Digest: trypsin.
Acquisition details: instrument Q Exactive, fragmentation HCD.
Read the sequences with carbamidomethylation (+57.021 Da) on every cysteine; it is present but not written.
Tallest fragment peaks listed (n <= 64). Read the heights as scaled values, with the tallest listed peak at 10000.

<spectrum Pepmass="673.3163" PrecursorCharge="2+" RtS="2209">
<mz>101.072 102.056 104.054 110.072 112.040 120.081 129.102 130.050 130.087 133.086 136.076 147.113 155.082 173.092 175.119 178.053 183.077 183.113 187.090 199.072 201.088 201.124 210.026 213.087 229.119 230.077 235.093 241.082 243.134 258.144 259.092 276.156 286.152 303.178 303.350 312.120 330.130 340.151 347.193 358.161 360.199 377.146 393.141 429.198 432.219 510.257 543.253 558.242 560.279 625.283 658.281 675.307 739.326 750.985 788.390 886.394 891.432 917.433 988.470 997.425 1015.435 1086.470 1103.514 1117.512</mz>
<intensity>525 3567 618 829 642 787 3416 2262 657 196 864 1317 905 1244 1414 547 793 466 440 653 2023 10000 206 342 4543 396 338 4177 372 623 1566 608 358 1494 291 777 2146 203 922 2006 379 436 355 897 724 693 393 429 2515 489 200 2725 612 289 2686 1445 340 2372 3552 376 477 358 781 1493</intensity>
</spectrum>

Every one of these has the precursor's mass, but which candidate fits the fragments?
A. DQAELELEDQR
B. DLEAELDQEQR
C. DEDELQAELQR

B, sequence DLEAELDQEQR. The matched b and y ions number 2 for A, 13 for B and 2 for C.

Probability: 99%
Ions assigned:
ion	m/z
a2	201.124
b2	229.119
immonium E	102.056
y8	988.470
y5	675.307
y6	788.390
y4	560.279
y7	917.433
int. EAE	330.130
int. EA	201.088
b3	358.161
y2	303.178
y9	1117.512
y1	175.119
int. EA-CO	173.092
b4	429.198
int. EA-H2O	183.077
int. EAE-H2O	312.120
y3	432.219
immonium Q	101.072
b5	558.242
y4-NH3	543.253
int. LE	243.134
y2-NH3	286.152
b3-H2O	340.151
y5-NH3	658.281